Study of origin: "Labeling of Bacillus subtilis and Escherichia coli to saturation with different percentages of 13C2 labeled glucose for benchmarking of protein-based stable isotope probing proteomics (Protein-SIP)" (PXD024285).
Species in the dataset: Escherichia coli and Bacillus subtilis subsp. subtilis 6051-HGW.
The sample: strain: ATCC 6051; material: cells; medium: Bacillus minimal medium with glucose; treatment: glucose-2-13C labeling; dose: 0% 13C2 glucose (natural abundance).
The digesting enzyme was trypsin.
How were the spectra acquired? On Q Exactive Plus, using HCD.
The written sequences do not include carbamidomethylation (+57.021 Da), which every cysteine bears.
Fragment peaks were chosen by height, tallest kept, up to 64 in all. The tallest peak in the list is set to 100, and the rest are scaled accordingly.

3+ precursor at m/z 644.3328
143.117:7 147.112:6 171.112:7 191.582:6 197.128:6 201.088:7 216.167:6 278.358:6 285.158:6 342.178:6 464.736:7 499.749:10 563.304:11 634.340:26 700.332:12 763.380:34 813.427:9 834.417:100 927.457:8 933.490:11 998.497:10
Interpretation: MN[Ammonia-loss]KTELINAVAEASELSK
Confidence: moderate, 70%
Neutral mass: 1929.977 Da
Labelled peaks: y8 = 834.417, y7 = 763.380, y6 = 634.340, b6 = 700.332, y5 = 563.304, y9 = 933.490, b9^2 = 499.749, b9 = 998.497, b7 = 813.427, b8 = 927.457, internal AV-CO = 143.117, internal AE = 201.088, internal AV = 171.112, y1 = 147.112